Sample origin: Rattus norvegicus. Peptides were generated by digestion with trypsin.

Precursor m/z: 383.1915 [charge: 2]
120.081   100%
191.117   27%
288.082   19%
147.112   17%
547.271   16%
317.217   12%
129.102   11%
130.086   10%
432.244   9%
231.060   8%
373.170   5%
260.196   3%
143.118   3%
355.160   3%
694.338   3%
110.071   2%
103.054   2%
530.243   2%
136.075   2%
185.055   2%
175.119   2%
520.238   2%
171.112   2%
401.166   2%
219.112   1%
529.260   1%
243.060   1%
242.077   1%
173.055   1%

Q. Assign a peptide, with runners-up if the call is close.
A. AFDDGLK
Certainty: 99%

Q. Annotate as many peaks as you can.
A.
  120.081 imm(F)
  129.102 y1-H2O
  130.086 y1-NH3
  143.118 int GL-CO
  147.112 y1
  171.112 int GL
  173.055 int DG
  191.117 a2
  219.112 b2
  231.060 int DD
  260.196 y2
  288.082 int DDG
  317.217 y3
  401.166 int DDGL
  432.244 y4
  529.260 y5-H2O
  530.243 y5-NH3
  547.271 y5
  694.338 y6